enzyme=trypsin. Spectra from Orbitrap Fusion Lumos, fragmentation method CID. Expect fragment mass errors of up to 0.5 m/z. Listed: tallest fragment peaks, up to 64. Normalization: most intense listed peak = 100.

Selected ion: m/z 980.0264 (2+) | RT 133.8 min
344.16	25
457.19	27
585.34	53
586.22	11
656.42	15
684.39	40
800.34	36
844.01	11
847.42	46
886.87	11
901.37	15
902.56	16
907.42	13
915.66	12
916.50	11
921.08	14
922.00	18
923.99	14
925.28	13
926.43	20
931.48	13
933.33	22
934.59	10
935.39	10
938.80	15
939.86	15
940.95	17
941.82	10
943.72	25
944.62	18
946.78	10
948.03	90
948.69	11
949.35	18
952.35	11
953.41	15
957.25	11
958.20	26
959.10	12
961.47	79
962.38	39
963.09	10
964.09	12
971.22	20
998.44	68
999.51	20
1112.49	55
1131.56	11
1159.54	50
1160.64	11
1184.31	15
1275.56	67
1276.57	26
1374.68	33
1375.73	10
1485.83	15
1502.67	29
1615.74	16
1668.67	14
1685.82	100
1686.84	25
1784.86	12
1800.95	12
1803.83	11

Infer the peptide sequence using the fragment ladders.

Precursor m/z = 980.0264, charge = 2+, neutral mass = 1958.038 Da.

y series | from C-terminus | start H2O + H+ (19.018):
y? 800.34: +781.32 = a gap of unknown composition
y? 901.37: +101.03 = T
y? 998.44: +97.07 = P
y? 1112.49: +114.05 = N
y? 1275.56: +163.07 = Y
y? 1374.68: +99.12 = V
y? 1502.67: +127.99 = Q
y? 1615.74: +113.07 = L/I
The whole peptide (MH+) lies 343.31 above the last y ion, matching N with the terminal +229.16

With a proton (1.007) as the starting point, the b ladder from the N-terminus reads:
b1 344.16: +343.15 = N with the terminal +229.16
b2 457.19: +113.03 = L/I
b3 585.34: +128.15 = Q
b4 684.39: +99.05 = V
b5 847.42: +163.03 = Y
b6 961.47: +114.05 = N
b8 1159.54: +198.07 = a gap that fits P + T, or V + V (order open)
b? 1685.82: +526.28 = a gap of unknown composition
b? 1784.86: +99.04 = V
From the end of the b ladder to the whole peptide (MH+, less water): 156.17 = R

Result: (tmt)-NLQVYNPT(526.28 Da)VR, incomplete where a mass is shown. Any L could be I.

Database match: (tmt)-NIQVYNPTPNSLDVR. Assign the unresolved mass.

PNSLD weighs 526.239, for the gap of 526.28.
Peptide mass: 1958.042 Da (calculated).

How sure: 0.99
Matched peaks:
| m/z | ion |
|---|---|
| 1685.82 | b13 |
| 961.47 | b6 |
| 998.44 | y9 |
| 1275.56 | y11 |
| 1112.49 | y10 |
| 585.34 | b3 |
| 1159.54 | b8 |
| 847.42 | b5 |
| 684.39 | b4 |
| 962.38 | b6 iso1 |
| 800.34 | y7 |
| 1374.68 | y12 |
| 1502.67 | y13 |
| 457.19 | b2 |
| 1276.57 | y11 iso1 |
| 1686.84 | b13 iso1 |
| 344.16 | b1 |
| 971.22 | parent-H2O++ |
| 999.51 | y9 iso1 |
| 1615.74 | y14 |
| 901.37 | y8 |
| 656.42 | a4 |
| 1784.86 | b14 |
| 1160.64 | b8 iso1 |
| 1131.56 | a8 |
| 586.22 | b3 iso1 |
| 1375.73 | y12 iso1 |